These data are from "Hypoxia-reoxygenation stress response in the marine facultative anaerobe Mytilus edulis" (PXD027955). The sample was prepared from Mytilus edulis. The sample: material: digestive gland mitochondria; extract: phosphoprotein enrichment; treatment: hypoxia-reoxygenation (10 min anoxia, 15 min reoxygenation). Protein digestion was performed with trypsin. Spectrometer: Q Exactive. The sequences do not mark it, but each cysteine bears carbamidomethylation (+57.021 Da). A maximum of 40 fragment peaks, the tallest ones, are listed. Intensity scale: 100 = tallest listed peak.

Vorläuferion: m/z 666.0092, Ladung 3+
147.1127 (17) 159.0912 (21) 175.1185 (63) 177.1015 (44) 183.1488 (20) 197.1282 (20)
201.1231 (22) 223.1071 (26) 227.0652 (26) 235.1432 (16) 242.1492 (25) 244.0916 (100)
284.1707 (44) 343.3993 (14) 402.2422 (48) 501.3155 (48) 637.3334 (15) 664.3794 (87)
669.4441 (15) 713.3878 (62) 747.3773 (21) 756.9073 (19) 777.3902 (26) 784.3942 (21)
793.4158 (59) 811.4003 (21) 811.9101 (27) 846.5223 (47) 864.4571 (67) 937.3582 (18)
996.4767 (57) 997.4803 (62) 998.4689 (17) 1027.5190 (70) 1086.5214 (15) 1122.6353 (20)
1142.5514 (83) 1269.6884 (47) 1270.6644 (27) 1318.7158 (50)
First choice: DQLQAGLKDYAEYVINR [99%]
PTMs: none
Elemental formula: C88H138N24O29
Calculated mass: 1995.0062 Da
Matched intensity: 50%
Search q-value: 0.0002
From protein: Sperm-associated antigen 17 (MEDL_44394, A0A8S3TS66)
Organism: Mytilus edulis
Neutral mass: 1995.006 Da
Order not fixed by the main ion series: D1-Q2, L3-L7, I15-N16
Interpreted peaks:
147.1127 (17)[?] 159.0912 (21)[?] 175.1185 (63)[y1] 177.1015 (44)[?] 183.1488 (20)[?] 197.1282 (20)[?]
201.1231 (22)[?] 223.1071 (26)[?] 227.0652 (26)[b2-NH3] 235.1432 (16)[?] 242.1492 (25)[QL internal] 244.0916 (100)[b2]
284.1707 (44)[?] 343.3993 (14)[?] 402.2422 (48)[y3] 501.3155 (48)[y4] 637.3334 (15)[?] 664.3794 (87)[y5]
669.4441 (15)[?] 713.3878 (62)[?] 747.3773 (21)[y13-H2O(2+)] 756.9073 (19)[?] 777.3902 (26)[?] 784.3942 (21)[?]
793.4158 (59)[y6] 811.4003 (21)[?] 811.9101 (27)[y14-NH3(2+)] 846.5223 (47)[?] 864.4571 (67)[y7] 937.3582 (18)[?]
996.4767 (57)[?] 997.4803 (62)[?] 998.4689 (17)[?] 1027.5190 (70)[y8] 1086.5214 (15)[?] 1122.6353 (20)[?]
1142.5514 (83)[y9] 1269.6884 (47)[?] 1270.6644 (27)[y10] 1318.7158 (50)[?]